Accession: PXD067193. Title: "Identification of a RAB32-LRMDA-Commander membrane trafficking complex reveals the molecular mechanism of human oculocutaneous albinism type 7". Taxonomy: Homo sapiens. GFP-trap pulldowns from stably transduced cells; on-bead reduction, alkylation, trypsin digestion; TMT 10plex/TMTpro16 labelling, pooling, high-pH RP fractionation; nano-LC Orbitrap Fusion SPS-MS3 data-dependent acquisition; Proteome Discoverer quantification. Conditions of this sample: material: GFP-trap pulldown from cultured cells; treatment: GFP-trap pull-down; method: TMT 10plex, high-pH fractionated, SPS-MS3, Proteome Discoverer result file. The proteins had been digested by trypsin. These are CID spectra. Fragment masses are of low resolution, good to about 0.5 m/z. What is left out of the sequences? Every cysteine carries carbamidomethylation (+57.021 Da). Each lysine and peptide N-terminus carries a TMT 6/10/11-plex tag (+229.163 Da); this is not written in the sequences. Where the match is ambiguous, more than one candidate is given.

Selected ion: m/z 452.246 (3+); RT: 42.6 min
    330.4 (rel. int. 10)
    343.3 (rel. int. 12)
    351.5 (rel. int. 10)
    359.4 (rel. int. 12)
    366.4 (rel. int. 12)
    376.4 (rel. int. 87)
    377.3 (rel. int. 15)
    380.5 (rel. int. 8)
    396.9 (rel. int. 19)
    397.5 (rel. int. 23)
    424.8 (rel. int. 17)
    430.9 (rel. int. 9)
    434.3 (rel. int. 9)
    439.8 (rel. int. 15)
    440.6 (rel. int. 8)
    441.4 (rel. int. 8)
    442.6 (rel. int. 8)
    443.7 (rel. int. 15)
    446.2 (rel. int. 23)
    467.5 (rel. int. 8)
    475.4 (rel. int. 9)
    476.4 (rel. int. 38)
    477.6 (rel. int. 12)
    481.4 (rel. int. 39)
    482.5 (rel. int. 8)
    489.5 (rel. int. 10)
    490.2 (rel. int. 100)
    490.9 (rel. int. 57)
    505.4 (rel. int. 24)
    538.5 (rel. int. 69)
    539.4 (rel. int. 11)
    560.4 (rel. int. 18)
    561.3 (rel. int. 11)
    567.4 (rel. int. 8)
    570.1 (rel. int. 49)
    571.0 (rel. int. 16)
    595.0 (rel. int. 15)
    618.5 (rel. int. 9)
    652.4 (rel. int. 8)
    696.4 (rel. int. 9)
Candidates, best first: {"M[Oxidation]NINM[Oxidation]NK": "60%"}
Neutral mass: 1353.716 Da
Fragment annotation:
490.2	y2 or b6(2+)
376.4	y1 or y4(2+)